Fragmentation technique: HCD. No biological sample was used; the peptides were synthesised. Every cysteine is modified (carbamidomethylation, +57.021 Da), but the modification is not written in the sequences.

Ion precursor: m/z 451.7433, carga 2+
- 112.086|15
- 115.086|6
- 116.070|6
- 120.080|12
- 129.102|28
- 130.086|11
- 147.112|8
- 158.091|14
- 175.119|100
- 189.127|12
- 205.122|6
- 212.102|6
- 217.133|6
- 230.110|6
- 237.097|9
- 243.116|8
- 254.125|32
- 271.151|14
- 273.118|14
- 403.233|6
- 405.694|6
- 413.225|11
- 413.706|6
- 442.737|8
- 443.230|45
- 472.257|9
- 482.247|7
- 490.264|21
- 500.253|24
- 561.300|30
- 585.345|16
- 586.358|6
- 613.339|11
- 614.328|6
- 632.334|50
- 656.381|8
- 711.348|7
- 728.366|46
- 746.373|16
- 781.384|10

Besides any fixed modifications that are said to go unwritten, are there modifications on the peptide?
No modification to report.

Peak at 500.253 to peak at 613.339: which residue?
The spacing comes out at 113.086. That corresponds to leucine or isoleucine (L/I), residue mass 113.084.

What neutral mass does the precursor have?
(m/z − 1.00728) × 2 = 901.472 Da.

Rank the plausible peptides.
NRAASLDR
Confidence: 99%

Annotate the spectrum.
imm(R-NH3)	112.086
y1-NH3	158.091
y1	175.119
b2-NH3	254.125
b2	271.151
y2-NH3	273.118
y3	403.233
b4	413.225
precursor-H2O^2	442.737
precursor-NH3^2	443.230
y4-H2O	472.257
b5-H2O	482.247
y4	490.264
b5	500.253
y5	561.300
a6	585.345
b6	613.339
y6-H2O	614.328
y6	632.334
b7-NH3	711.348
b7	728.366